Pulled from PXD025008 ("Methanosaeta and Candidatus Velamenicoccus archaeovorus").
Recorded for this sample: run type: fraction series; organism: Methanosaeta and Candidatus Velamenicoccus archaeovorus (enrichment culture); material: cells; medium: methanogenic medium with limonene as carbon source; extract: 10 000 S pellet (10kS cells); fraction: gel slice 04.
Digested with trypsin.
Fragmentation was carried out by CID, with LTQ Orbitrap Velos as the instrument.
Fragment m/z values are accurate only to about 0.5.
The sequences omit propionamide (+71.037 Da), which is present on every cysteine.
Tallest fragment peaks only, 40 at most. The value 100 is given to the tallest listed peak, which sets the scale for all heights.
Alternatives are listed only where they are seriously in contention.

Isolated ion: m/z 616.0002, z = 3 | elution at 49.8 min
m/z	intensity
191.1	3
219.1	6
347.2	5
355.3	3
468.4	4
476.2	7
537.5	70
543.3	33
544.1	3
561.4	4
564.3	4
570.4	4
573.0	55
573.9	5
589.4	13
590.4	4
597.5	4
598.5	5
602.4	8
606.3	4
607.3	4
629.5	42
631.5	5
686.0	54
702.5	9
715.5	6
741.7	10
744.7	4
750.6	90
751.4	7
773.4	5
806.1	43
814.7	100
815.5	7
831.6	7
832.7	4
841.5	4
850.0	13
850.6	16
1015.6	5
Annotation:
mz,ion
355.3,y3
468.4,y4
631.5,y5
744.7,y6
831.6,y7
537.5,y9^2+
573.0,y10^2+
629.5,y11^2+
686.0,y12^2+
750.6,y13^2+
814.7,y14^2+
850.0,y15^2+
219.1,b2
347.2,b3
476.2,b4
589.4,b5
702.5,b6
1015.6,b9
850.6,b15^2+
741.7,y13-H2O^2+
191.1,a2
590.4,b5 iso1
832.7,y7 iso1
Peptide: FAQELIANQSLYIAHK
ID confidence: 99%
Elemental formula: C85H132N22O24
Calculated mass: 1844.9785 Da
Error: +0.2 ppm
Share of listed intensity explained: 78%
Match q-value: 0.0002
Precursor neutral mass: 1844.979 Da